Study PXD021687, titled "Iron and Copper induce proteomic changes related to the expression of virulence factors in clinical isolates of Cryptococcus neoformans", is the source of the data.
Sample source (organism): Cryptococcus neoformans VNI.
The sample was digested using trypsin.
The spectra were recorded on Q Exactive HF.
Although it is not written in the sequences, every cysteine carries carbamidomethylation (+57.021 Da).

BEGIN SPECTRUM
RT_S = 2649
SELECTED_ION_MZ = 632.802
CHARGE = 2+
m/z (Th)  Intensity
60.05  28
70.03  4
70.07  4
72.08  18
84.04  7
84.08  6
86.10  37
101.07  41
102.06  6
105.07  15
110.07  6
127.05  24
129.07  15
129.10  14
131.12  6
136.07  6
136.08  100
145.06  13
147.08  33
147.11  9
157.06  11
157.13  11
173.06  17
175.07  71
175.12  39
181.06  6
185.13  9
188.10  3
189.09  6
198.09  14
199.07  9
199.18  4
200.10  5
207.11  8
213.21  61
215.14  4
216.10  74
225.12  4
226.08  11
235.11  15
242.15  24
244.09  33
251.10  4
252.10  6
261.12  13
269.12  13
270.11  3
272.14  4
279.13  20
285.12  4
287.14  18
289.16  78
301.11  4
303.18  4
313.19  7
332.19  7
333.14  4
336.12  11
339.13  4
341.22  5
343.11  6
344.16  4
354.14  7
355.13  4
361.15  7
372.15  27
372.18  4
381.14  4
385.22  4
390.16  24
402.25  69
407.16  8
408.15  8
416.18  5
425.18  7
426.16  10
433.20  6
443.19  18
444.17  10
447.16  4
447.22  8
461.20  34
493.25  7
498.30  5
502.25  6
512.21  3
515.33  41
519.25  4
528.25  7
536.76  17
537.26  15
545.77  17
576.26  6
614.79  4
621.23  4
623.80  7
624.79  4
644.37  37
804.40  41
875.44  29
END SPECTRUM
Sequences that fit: {"SSSQACELLNR": "near certain"}
Chemical formula: C49H85N17O20S | Bond coverage: 9 of 10 | Precursor neutral mass: 1263.589 Da | Order not fixed by the main ion series: none
Assigned peaks: 60.05 a1 | 84.04 imm(E-H2O) | 86.10 imm(L/I) | 101.07 imm(Q) | 102.06 imm(E) | 147.08 a2 | 157.06 b2-H2O | 175.07 b2 | 175.12 y1 | 188.10 SQ-CO internal | 198.09 SQ-H2O internal | 200.10 QA internal | 216.10 SQ internal | 244.09 b3-H2O | 269.12 SQA-H2O internal | 272.14 y2-NH3 | 287.14 SQA internal | 289.16 y2 | 341.22 LLN internal | 372.15 b4-H2O | 385.22 y3-NH3 | 390.16 b4 | 402.25 y3 | 433.20 a5 | 443.19 b5-H2O | 444.17 b5-NH3 | 447.16 SQAC internal | 461.20 b5 | 493.25 y8-H2O²⁺ | 498.30 y4-NH3 | 502.25 y8²⁺ | 515.33 y4 | 536.76 y9-H2O²⁺ | 537.26 y9-NH3²⁺ | 545.77 y9²⁺ | 621.23 b6 | 623.80 precursor-H2O²⁺ | 644.37 y5 | 804.40 y6 | 875.44 y7